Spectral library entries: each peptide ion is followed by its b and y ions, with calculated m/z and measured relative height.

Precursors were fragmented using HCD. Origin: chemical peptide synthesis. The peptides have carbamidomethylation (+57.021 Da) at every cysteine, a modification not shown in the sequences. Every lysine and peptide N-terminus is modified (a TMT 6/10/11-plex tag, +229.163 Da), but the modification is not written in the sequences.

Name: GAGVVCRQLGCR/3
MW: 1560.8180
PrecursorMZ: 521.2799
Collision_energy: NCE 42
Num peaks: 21
175.119 42 y1
287.192 6 b1
335.150 4 y2
358.229 11 b2
392.171 35 y3
395.211 6 y6^2
415.250 71 b3
465.263 30 b7^2
505.255 25 y4
514.319 100 b4
524.761 3 y8^2
529.292 14 b8^2
574.295 3 y9^2
585.834 10 b9^2
602.806 8 y10^2
613.387 36 b5
614.345 19 b10^2
633.314 29 y5
638.324 9 y11^2
694.360 13 b11^2
773.418 13 b6

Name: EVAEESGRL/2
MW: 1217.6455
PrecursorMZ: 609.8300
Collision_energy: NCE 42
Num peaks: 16
132.102 13 y1
288.203 6 y2
345.224 7 y3
359.213 100 b1
432.257 40 y4
458.281 48 b2
529.318 52 b3
544.283 8 b8^2
561.299 16 y5
658.361 59 b4
690.342 3 y6
761.379 14 y7
787.404 25 b5
860.447 12 y8
874.436 8 b6
931.457 14 b7

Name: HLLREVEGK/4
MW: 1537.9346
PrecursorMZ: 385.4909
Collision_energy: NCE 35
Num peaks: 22
184.118 29 b1^2
188.642 5 y1^2
217.152 5 y2^2
240.660 2 b2^2
250.504 15 b4^3
293.518 30 b5^3
297.202 7 b3^2
367.229 89 b1
375.253 42 b4^2
376.276 62 y1
433.297 100 y2
439.774 60 b5^2
473.780 10 y6^2
480.313 20 b2
489.308 19 b6^2
530.322 29 y7^2
553.830 5 b7^2
562.340 18 y3
586.864 7 y8^2
593.397 7 b3
661.408 3 y4
790.451 4 y5